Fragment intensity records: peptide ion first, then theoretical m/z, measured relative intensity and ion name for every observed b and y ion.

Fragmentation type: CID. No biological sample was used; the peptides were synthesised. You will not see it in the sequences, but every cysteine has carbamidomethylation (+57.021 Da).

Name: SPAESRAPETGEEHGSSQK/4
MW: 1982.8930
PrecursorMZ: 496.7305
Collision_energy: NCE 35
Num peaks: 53
147.113 1 y1
185.092 5 b2
215.110 1 y6+++
225.121 1 y4++
256.129 3 b3
258.124 1 y7+++
275.171 1 y2
301.139 1 y8+++
314.656 1 b6++
322.162 3 y6++
350.175 2 b7++
362.203 1 y3
385.172 3 b4
386.683 8 y7++
396.842 1 y11+++
398.701 1 b8++
429.193 4 y12+++
449.235 2 y4
451.204 3 y8++
452.872 2 y13+++
463.222 3 b9++
472.204 3 b5
479.715 6 y9++
504.906 1 y14+++
506.257 5 y5
512.562 1 b15+++
513.746 1 b10++
530.239 4 y10++
533.917 31 y15+++
542.257 2 b11++
576.931 36 y16+++
594.760 11 y11++
600.610 100 y17+++
606.778 9 b12++
613.270 1 b18+++
628.305 1 b6
632.961 7 y18+++
643.286 6 y12++
643.316 6 y6
671.299 3 b13++
678.805 1 y13++
699.342 1 b7
739.829 1 b14++
768.340 1 b15++
772.358 1 y7
796.395 1 b8
855.372 1 b17++
900.411 1 y17++
901.401 1 y8
925.437 1 b9
958.422 1 y9
1083.506 1 b11
1212.549 1 b12

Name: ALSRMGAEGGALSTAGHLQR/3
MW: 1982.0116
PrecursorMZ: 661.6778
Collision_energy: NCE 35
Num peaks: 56
185.128 1 b2
208.634 1 y3++
272.160 4 b3
277.164 8 y4++
280.155 1 b5++
303.178 14 y2
305.675 7 y5++
341.193 15 y6++
344.184 3 b7++
391.717 13 y7++
408.705 4 b8++
416.262 19 y3
428.262 7 b4
435.233 37 y8++
437.216 2 b9++
465.727 21 b10++
491.775 21 y9++
501.245 31 b11++
527.294 8 y10++
553.320 28 y4
555.804 10 y11++
557.787 28 b12++
559.302 8 b5
584.315 24 y12++
601.303 17 b13++
610.342 100 y5
616.324 9 b6
648.836 5 y13++
651.827 8 b14++
681.379 66 y6
684.355 3 y14++
687.346 7 b15++
687.361 7 b7
715.856 5 b16++
778.386 35 y16++
782.427 50 y7
784.386 35 b17++
816.403 12 b8
840.928 27 b18++
856.436 5 y17++
869.459 91 y8
873.425 6 b9
899.952 8 y18++
904.957 33 b19++
930.446 15 b10
956.495 2 y19++
982.543 18 y9
1001.483 69 b11
1053.580 2 y10
1110.601 1 y11
1114.567 22 b12
1167.623 1 y12
1201.599 6 b13
1302.647 1 b14
1373.684 4 b15
1430.706 3 b16

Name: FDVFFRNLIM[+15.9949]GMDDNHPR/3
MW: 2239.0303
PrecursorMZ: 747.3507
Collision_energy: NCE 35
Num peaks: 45
262.140 8 y4++
263.103 12 b2
272.172 32 y2
319.654 13 y5++
362.171 10 b3
377.167 5 y6++
409.231 7 y3
442.688 9 y7++
471.198 15 y8++
509.239 7 b4
520.272 52 b8++
523.274 26 y4
544.716 27 y9++
576.814 14 b9++
601.258 23 y10++
638.300 41 y5
650.331 16 b10++
656.308 15 b5
678.842 28 b11++
714.822 18 y12++
753.327 19 y6
792.872 20 y13++
801.876 6 b13++
812.409 12 b6
859.389 3 b14++
866.406 31 y14++
884.368 17 y7
916.411 5 b15++
926.452 13 b7
939.941 100 y15++
941.389 95 y8
984.940 85 b16++
1033.467 9 b17++
1039.536 36 b8
1046.988 24 y17++
1088.425 54 y9
1152.620 34 b9
1201.509 9 y10
1299.655 7 b10
1314.593 1 y11
1356.677 6 b11
1428.636 1 y12
1602.744 3 b13
1717.771 2 b14
1831.814 1 b15

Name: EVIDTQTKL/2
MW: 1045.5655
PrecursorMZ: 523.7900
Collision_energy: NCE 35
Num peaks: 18
229.118 29 b2
245.155 1 y4++
260.197 24 y2
342.202 9 b3
353.193 1 y6++
361.245 28 y3
409.735 56 y7++
458.243 80 b8++
459.269 14 y8++
489.303 26 y4
558.277 2 b5
590.351 27 y5
686.336 6 b6
705.378 100 y6
787.383 19 b7
818.462 57 y7
915.478 33 b8
917.530 2 y8

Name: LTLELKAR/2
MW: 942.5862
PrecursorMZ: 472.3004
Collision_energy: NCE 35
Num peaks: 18
175.119 4 y1
215.139 17 b2
244.171 2 y4++
246.156 13 y2
308.692 2 y5++
328.223 2 b3
365.235 100 y6++
374.251 25 y3
385.245 1 b7++
415.758 64 y7++
457.266 12 b4
487.335 45 y4
570.350 5 b5
616.378 49 y5
698.445 1 b6
729.462 63 y6
769.482 4 b7
830.509 7 y7

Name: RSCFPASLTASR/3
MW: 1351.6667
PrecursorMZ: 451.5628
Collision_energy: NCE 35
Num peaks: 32
167.098 1 y3++
175.119 8 y1
202.589 2 b3++
244.140 7 b2
262.151 14 y2
274.164 16 y5++
276.123 8 b4++
317.680 13 y6++
324.650 32 b5++
333.188 34 y3
353.198 6 y7++
360.168 39 b6++
401.725 11 y8++
403.684 30 b7++
434.236 100 y4
460.226 21 b8++
475.259 2 y9++
510.750 73 b9++
547.320 22 y5
551.240 22 b4
555.274 7 y10++
589.785 19 b11++
598.790 2 y11++
634.352 23 y6
648.292 13 b5
705.389 3 y7
719.329 15 b6
802.442 2 y8
806.361 6 b7
919.445 1 b8
949.510 1 y9
1020.493 1 b9

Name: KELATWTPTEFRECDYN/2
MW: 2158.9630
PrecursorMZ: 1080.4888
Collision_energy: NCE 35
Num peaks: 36
371.229 1 b3
411.151 1 y3
442.266 8 b4
464.250 2 b8++
543.314 7 b5
571.182 1 y4
579.295 3 b10++
617.246 1 y9++
716.296 3 y11++
729.393 22 b6
795.402 7 b13++
809.336 1 y12++
830.441 30 b7
856.325 11 y6
859.859 3 y13++
875.417 5 b14++
895.378 3 y14++
927.493 1 b8
932.930 76 b15++
1003.394 17 y7
1014.462 24 b16++
1016.441 35 y16++
1028.541 5 b9
1132.436 5 y8
1157.584 10 b10
1233.484 3 y9
1304.652 8 b11
1330.537 100 y10
1431.584 56 y11
1460.753 3 b12
1589.796 2 b13
1617.664 17 y12
1718.712 12 y13
1789.749 6 y14
1864.853 1 b15
1902.833 3 y15

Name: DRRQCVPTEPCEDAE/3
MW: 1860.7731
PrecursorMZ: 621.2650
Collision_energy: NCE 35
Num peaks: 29
214.622 1 b3++
219.098 2 y2
272.135 1 b2
334.124 2 y3
358.666 1 b5++
408.201 15 b6++
428.236 1 b3
456.727 1 b7++
463.167 1 y4
507.251 5 b8++
556.295 1 b4
571.772 44 b9++
700.314 12 b11++
716.326 1 b5
720.250 18 y6
764.835 17 b12++
795.830 1 y13++
815.394 1 b6
822.349 37 b13++
849.293 3 y7
857.867 100 b14++
912.447 1 b7
950.341 1 y8
1013.495 1 b8
1047.394 4 y9
1142.537 1 b9
1146.462 1 y10
1239.590 1 b10
1306.493 1 y11

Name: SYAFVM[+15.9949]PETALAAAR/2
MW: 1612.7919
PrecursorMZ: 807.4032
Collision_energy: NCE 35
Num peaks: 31
246.156 1 y2
251.103 1 b2
317.193 2 y3
322.140 5 b3
337.203 1 y7++
388.230 3 y4
450.251 1 y9++
469.208 5 b4
501.314 3 y5
523.769 6 y10++
568.277 9 b5
572.352 3 y6
573.303 3 y11++
646.837 15 y12++
673.399 3 y7
682.356 16 y13++
715.312 24 b6
802.442 1 y8
812.365 1 b7
899.495 100 y9
941.407 1 b8
1042.455 1 b9
1046.530 47 y10
1113.492 1 b10
1145.598 18 y11
1226.576 2 b11
1292.667 3 y12
1297.613 2 b12
1363.704 1 y13
1368.650 2 b13
1439.688 1 b14

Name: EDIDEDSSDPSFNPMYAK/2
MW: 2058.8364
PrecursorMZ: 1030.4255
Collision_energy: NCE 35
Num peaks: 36
358.161 1 b3
381.213 4 y3
473.188 2 b4
512.254 2 y4
585.268 1 y10++
602.230 4 b5
609.307 33 y5
628.784 1 y11++
672.300 1 y12++
717.257 6 b6
723.349 30 y6
729.814 1 y13++
804.289 5 b7
851.849 2 y15++
870.418 5 y7
891.321 6 b8
908.391 5 y16++
957.450 4 y8
965.904 1 y17++
1006.348 49 b9
1054.503 100 y9
1103.401 1 b10
1169.530 23 y10
1190.433 2 b11
1256.562 14 y11
1337.502 12 b12
1343.594 17 y12
1451.544 20 b13
1458.621 12 y13
1548.597 1 b14
1587.663 4 y14
1679.638 3 b15
1702.690 2 y15
1815.774 1 y16
1842.701 5 b16
1913.738 3 b17

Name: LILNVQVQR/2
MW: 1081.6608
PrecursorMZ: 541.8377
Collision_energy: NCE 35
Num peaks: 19
175.119 6 y1
227.175 30 b2
303.178 16 y2
315.190 1 y5++
340.259 11 b3
372.212 1 y6++
402.246 24 y3
428.754 55 y7++
454.302 10 b4
485.296 10 y8++
530.305 47 y4
553.371 13 b5
629.373 22 y5
681.429 11 b6
743.416 48 y6
780.498 9 b7
856.500 100 y7
908.556 8 b8
969.584 1 y8

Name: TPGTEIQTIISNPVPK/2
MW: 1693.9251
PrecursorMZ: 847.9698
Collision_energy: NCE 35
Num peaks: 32
244.166 15 y2
256.129 3 b3
343.234 2 y3
357.177 6 b4
434.269 1 y8++
440.287 26 y4
486.219 16 b5
548.822 1 y10++
554.330 29 y5
599.304 13 b6
605.364 1 y11++
641.362 58 y6
720.409 1 y13++
727.362 19 b7
748.920 6 y14++
754.446 100 y7
797.446 44 y15++
828.410 11 b8
867.530 32 y8
941.494 40 b9
968.578 68 y9
1054.578 28 b10
1096.636 83 y10
1141.610 9 b11
1209.720 54 y11
1255.653 18 b12
1338.763 21 y12
1352.706 1 b13
1439.810 5 y13
1451.774 36 b14
1496.832 12 y14
1548.827 1 b15

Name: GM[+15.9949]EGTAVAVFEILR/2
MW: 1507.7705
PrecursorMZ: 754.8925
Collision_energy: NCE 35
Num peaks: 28
288.203 7 y2
334.107 5 b3
391.128 2 b4
401.287 8 y3
424.255 1 y7++
492.176 6 b5
509.308 1 y9++
530.330 22 y4
563.213 10 b6
588.343 1 y11++
652.864 10 y12++
662.281 24 b7
677.398 58 y5
726.382 3 y13++
733.319 45 b8
776.466 43 y6
832.387 28 b9
847.504 100 y7
946.572 55 y8
979.455 12 b10
1017.609 37 y9
1108.498 6 b11
1118.657 10 y10
1175.678 13 y11
1221.582 8 b12
1304.721 13 y12
1334.666 7 b13
1451.756 1 y13